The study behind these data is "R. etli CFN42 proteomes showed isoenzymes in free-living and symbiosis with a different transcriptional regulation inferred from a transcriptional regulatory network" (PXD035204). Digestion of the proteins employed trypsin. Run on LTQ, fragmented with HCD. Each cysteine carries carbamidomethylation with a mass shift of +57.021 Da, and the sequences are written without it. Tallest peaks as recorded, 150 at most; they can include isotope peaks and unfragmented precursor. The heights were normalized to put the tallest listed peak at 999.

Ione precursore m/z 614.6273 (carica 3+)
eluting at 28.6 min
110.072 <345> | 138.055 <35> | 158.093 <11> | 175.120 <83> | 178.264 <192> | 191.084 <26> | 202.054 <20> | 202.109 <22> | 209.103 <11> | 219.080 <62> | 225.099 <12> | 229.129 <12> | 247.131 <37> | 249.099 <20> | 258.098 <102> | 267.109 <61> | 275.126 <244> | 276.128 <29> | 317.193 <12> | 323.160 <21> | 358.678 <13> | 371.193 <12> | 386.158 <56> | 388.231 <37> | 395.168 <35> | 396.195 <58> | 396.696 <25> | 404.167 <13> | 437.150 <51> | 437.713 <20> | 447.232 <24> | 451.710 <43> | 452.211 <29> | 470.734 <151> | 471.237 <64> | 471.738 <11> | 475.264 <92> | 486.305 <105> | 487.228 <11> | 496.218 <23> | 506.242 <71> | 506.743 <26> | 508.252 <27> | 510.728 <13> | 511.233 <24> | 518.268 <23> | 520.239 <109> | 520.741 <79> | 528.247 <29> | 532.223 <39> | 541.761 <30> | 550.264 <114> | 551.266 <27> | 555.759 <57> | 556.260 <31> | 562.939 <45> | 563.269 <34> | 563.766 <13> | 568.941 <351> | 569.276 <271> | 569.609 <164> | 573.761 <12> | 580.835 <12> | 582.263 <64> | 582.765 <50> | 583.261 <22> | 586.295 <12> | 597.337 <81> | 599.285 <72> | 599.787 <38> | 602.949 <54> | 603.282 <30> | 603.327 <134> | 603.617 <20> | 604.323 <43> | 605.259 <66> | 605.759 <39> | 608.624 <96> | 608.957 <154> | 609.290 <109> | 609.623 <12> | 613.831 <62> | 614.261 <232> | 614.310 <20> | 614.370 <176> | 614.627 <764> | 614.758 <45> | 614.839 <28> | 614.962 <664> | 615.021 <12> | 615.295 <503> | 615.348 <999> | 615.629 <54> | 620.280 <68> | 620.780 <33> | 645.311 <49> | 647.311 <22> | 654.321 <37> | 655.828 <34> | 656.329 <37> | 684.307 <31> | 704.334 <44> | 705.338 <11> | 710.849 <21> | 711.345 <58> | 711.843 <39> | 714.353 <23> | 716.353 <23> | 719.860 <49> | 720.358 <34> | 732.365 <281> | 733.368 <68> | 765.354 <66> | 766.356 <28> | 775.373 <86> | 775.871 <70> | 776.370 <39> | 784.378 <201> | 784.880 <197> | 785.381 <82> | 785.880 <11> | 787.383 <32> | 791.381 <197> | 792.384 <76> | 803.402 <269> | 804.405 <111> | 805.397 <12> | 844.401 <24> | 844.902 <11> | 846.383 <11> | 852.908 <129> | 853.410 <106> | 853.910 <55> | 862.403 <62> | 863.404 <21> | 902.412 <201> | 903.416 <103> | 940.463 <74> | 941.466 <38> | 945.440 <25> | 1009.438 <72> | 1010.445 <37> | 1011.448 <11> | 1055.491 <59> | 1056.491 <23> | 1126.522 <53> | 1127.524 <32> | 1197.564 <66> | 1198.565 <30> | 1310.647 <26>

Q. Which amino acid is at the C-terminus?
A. Arginine, i.e. R.

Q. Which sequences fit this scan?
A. HHEQIAADHAEQSAAAR [99%]

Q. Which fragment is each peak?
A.
110.072  imm H
158.093  y1-NH3+
175.120  y1+
209.103  internal-HA
229.129  y2-NH3+
247.131  a2+
249.099  internal-HE-H2O
267.109  internal-HE
275.126  b2+
276.128  b2+ isotope
317.193  y3+
323.160  b5++
358.678  b6++
371.193  internal-EQI
386.158  b3-H2O+
388.231  y4+
395.168  internal-HEQ
404.167  b3+
451.710  b8++
452.211  b8++ isotope
470.734  y9++
471.237  y9++ isotope
471.738  y9++ 2nd isotope
475.264  y5+
508.252  internal-HEQI
511.233  b9-H2O++
520.239  b9++
520.741  b9++ isotope
528.247  y10++
532.223  b4+
555.759  b10++
556.260  b10++ isotope
568.941  y16+++
569.276  y16+++ isotope
569.609  y16+++ 2nd isotope
586.295  y6-NH3+
599.285  y12++
599.787  y12++ isotope
603.327  y6+
608.624  p-H2O+++
608.957  p-NH3+++
609.290  p-NH3+++ isotope
609.623  p-NH3+++ 2nd isotope
614.627  p+++
614.962  p+++ isotope
615.295  p+++ 2nd isotope
615.629  p+++ 3rd isotope
620.280  b11++
620.780  b11++ isotope
645.311  b5+
647.311  y13-NH3++
655.828  y13++
656.329  y13++ isotope
684.307  b12++
710.849  y14-H2O++
711.345  y14-NH3++
711.843  y14-NH3++ isotope
714.353  y7-H2O+
716.353  b6+
719.860  y14++
720.358  y14++ isotope
732.365  y7+
733.368  y7+ isotope
775.373  y15-H2O++
775.871  y15-H2O++ isotope
776.370  y15-H2O++ 2nd isotope
784.378  y15++
784.880  y15++ isotope
785.381  y15++ 2nd isotope
785.880  y15++ 3rd isotope
787.383  b7+
803.402  y8+
804.405  y8+ isotope
844.401  y16-NH3++
844.902  y16-NH3++ isotope
852.908  y16++
853.410  y16++ isotope
853.910  y16++ 2nd isotope
902.412  b8+
903.416  b8+ isotope
940.463  y9+
941.466  y9+ isotope
1055.491  y10+
1056.491  y10+ isotope
1126.522  y11+
1127.524  y11+ isotope
1197.564  y12+
1198.565  y12+ isotope
1310.647  y13+